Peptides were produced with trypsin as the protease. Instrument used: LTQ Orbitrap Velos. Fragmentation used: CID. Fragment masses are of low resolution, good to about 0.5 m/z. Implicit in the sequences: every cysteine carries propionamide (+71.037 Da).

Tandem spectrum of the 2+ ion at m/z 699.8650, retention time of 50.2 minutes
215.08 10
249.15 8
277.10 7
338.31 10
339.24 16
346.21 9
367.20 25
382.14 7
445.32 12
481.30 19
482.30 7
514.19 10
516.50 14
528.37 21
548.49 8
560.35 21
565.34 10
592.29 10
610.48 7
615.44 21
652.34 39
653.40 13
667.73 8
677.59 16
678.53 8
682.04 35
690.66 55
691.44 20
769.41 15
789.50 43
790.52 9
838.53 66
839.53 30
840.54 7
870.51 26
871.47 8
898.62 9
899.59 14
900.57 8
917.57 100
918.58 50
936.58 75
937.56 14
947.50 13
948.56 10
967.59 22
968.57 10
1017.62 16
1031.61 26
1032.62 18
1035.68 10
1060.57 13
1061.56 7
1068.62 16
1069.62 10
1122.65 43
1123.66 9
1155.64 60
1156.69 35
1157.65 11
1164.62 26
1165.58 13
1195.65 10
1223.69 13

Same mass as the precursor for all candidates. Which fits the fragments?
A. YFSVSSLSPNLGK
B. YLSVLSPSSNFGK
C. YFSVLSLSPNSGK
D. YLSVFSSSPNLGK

D, which is YLSVFSSSPNLGK. Compare the matched b and y ions: 5 for A, 5 for B, 3 for C and 11 for D.

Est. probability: 99%
Identified fragments:
- a2, 249.15
- b2, 277.10
- b3-H2O, 346.21
- b4-H2O, 445.32
- y5, 528.37
- b5-H2O, 592.29
- b5, 610.48
- y6, 615.44
- precursor-H2O++, 690.66
- y8, 789.50
- y8 isotope, 790.52
- y9, 936.58
- y9 isotope, 937.56
- y10-H2O, 1017.62
- y10, 1035.68
- y11, 1122.65
- y11 isotope, 1123.66
- b11, 1195.65